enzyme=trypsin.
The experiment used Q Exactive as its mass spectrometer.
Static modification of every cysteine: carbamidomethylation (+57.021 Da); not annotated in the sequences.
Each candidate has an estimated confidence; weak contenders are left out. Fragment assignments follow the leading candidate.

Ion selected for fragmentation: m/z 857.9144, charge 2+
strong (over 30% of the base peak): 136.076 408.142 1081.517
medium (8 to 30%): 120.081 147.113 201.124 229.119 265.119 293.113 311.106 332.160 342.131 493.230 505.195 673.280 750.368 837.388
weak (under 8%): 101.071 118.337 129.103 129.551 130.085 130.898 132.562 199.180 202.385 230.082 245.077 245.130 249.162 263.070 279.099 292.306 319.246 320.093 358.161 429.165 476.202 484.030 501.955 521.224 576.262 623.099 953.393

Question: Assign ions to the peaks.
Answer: b3 (408.142), y9 (1081.517), Imm-Y (136.076), b2 (293.113), y6 (750.368), a2 (265.119), a4 (493.230), PED internal (342.131), Imm-F (120.081), PFSPED internal (673.280), DL internal (229.119), DL-CO internal (201.124), y1 (147.113), y7 (837.388), PEDY internal (505.195), PFS internal (332.160), b4 (521.224), y1-H2O (129.103), EDL internal (358.161), ED internal (245.077), SPED internal (429.165), DY internal (279.099), PF internal (245.130), y1-NH3 (130.085)

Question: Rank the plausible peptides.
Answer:
- YEDLIPFSPEDYVK - secure

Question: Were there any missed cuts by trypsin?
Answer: No site was missed.

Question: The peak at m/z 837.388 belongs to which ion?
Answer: The m/z 837.388 peak is y7, meaning the last 7 residues (SPEDYVK), charge 1+.